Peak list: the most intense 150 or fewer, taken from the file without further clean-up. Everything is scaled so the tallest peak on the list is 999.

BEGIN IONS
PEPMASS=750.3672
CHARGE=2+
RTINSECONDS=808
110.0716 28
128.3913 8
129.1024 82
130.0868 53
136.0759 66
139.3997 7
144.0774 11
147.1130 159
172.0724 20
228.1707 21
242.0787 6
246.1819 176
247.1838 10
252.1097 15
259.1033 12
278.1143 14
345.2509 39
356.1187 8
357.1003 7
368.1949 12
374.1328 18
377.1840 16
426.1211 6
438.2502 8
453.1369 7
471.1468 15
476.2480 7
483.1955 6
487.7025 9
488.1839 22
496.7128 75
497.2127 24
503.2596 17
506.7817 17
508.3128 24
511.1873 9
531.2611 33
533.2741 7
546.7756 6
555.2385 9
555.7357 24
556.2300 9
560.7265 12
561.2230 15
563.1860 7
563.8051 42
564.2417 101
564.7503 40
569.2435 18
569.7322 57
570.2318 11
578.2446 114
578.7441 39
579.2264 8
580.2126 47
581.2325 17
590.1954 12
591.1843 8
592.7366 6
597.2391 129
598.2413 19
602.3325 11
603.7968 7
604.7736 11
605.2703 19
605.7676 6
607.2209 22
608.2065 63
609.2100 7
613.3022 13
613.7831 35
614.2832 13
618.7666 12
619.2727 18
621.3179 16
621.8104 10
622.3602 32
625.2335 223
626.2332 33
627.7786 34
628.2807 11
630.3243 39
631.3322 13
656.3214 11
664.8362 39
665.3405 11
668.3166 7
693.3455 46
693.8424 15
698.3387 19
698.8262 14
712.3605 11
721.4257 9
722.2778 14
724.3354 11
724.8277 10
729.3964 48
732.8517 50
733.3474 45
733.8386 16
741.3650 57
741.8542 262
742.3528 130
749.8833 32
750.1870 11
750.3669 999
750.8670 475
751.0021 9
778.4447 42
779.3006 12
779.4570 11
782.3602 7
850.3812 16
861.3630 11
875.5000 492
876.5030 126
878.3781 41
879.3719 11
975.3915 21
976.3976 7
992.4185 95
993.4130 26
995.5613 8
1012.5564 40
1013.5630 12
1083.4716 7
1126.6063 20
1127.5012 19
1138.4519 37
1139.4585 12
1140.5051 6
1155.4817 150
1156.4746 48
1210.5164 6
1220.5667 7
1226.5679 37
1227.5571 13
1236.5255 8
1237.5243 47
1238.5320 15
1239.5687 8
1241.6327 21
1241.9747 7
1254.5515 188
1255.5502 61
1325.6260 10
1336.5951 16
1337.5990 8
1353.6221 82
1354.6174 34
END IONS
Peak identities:
110.0716	imm H
129.1024	y1-H2O
130.0868	y1-NH3
136.0759	imm Y
144.0774	a2
147.1130	y1
172.0724	b2
228.1707	y2-H2O
242.0787	b3-NH3
246.1819	y2
247.1838	y2 isotope
252.1097	internal NH
259.1033	b3
278.1143	internal NY
345.2509	y3
356.1187	b4-H2O
357.1003	b4-NH3
368.1949	internal PGVN
374.1328	b4
377.1840	internal VNY
438.2502	y8++
471.1468	b5-NH3
476.2480	internal VNYV
487.7025	b10-H2O++
496.7128	b10++
497.2127	b10++ isotope
506.7817	y9++
508.3128	y4
563.8051	y10++
569.2435	b11-H2O++
569.7322	b11-NH3++
570.2318	b11-NH3++ isotope
578.2446	b11++
578.7441	b11++ isotope
597.2391	a6
598.2413	a6 isotope
607.2209	b6-H2O
608.2065	b6-NH3
609.2100	b6-NH3 isotope
618.7666	b12-H2O++
619.2727	b12-NH3++
621.3179	y11++
622.3602	y5
625.2335	b6
626.2332	b6 isotope
627.7786	b12++
628.2807	b12++ isotope
630.3243	internal PGVNYV
631.3322	internal PGVNYV isotope
656.3214	y12-NH3++
664.8362	y12++
665.3405	y12++ isotope
668.3166	b13-H2O++
693.3455	y13++
693.8424	y13++ isotope
721.4257	y6
722.2778	b7
741.3650	parent-H2O++
741.8542	parent-NH3++
742.3528	parent-NH3++ isotope
750.3669	parent++
750.8670	parent++ isotope
778.4447	y7
779.3006	b8
850.3812	a9
875.5000	y8
876.5030	y8 isotope
878.3781	b9
975.3915	b10-NH3
976.3976	b10-NH3 isotope
992.4185	b10
993.4130	b10 isotope
1012.5564	y9
1013.5630	y9 isotope
1126.6063	y10
1138.4519	b11-NH3
1139.4585	b11-NH3 isotope
1155.4817	b11
1237.5243	b12-NH3
1238.5320	b12-NH3 isotope
1241.6327	y11
1254.5515	b12
1255.5502	b12 isotope
1325.6260	a13
1336.5951	b13-NH3
1337.5990	b13-NH3 isotope
1353.6221	b13
1354.6174	b13 isotope
Sequences that fit:
- NGSDNHPGVNYVVK	99%
Mods: none; Calculated mass: 1498.7165 Da; Precursor error: +2.3 ppm; Intensity explained: 84%; Cleavages seen: 13 of 13; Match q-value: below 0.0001; Protein match: DNA-directed RNA polymerase subunit Rpo1N (rpoA1, Q6LXI8); Measured neutral mass: 1498.720 Da; Order taken from the database: none

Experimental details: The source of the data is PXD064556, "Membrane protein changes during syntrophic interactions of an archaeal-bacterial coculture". Species listed for the study: Nitratidesulfovibrio vulgaris str. Hildenborough and Methanococcus maripaludis S2. The sample: treatment: monoculture; material: whole cells; medium: CCMA medium, anaerobic, 37 °C; time: stationary phase. Digestion enzyme: trypsin. Precursors were fragmented using HCD; instrument: Orbitrap Exploris 480.